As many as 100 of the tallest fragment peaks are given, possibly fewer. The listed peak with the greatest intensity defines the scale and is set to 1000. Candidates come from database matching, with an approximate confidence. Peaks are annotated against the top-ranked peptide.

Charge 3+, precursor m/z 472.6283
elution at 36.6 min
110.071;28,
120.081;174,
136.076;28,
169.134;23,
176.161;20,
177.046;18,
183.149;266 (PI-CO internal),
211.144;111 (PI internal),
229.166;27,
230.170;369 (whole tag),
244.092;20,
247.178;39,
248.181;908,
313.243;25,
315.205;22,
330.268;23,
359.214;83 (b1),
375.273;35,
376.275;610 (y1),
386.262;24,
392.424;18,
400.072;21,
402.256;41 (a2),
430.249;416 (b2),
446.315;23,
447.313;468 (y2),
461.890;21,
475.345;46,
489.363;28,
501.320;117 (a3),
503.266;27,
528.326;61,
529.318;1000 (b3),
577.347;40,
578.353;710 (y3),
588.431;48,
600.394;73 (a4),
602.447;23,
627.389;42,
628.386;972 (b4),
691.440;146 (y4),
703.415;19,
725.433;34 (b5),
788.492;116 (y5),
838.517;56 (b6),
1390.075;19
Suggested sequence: [+229.1629]-EAVVPIMAK[+229.1629] (prob. 99%)
PTMs: a TMT 6/10/11-plex tag on the N-terminus and a TMT 6/10/11-plex tag on K9; Elemental formula: C59[13C]8H116N12[15N]2O16S; Monoisotopic mass: 1414.8624 Da; Matched intensity: 75%; Backbone bonds with an ion: 8 of 8; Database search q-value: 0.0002; Protein's organism: Homo sapiens; Neutral mass: 1414.863 Da; Order not shown by the fragments: none

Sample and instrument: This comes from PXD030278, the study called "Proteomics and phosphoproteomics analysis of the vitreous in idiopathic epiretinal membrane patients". The sample derives from Homo sapiens. Recorded for this sample: material: vitreous humor. Digestion protease: trypsin. Tandem mass spectra were obtained on Orbitrap Exploris 480 by means of HCD fragmentation.